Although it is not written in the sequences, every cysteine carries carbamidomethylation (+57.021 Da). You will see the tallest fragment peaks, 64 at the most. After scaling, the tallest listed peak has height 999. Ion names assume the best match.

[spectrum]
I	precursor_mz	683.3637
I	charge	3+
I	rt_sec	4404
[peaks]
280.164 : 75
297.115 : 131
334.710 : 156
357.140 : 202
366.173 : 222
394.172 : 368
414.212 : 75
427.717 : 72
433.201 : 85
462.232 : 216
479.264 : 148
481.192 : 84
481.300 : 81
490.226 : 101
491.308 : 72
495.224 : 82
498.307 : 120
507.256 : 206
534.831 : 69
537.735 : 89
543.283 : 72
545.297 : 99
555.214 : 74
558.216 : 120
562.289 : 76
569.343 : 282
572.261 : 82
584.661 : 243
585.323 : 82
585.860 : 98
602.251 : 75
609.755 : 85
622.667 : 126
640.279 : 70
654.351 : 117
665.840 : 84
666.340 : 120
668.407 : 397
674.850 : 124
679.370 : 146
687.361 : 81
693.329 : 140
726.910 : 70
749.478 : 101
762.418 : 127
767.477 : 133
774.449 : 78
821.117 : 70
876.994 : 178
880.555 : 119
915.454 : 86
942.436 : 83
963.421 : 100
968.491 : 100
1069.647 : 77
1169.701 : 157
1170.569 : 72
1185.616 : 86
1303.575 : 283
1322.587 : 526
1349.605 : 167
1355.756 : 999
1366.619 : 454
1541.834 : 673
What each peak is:
* 498.31 = y4
* 569.34 = y5 +A
* 668.41 = y6 +V
* 334.71 = y6²⁺
* 767.48 = y7 +V
* 880.56 = y8 +L
* 491.31 = y9²⁺ +T
* 534.83 = y10²⁺ +S
* 1169.70 = y11 +T
* 1355.76 = y13 +GE
* 1541.83 = y14 +W
* 584.66 = y16³⁺ +PL
* 297.12 = b3 +[-18.0106]-EAN
* 394.17 = b4 +P
* 507.26 = b5 +L
* 693.33 = b6 +W
* 749.48 = y7-H2O
* 762.42 = y14-H2O²⁺
* 490.23 = b5-NH3
* 963.42 = b9-NH3
* 479.26 = a5
Candidates:
  [-18.0106]-EANPLWGETSTLVVAHTLK - 0.65
Precursor neutral mass: 2047.069 Da

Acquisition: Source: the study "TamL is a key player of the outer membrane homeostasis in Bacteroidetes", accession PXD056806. This one is from Flavobacterium johnsoniae. Experimental condition: medium: CYE medium. Digest: trypsin. Recorded on timsTOF Pro.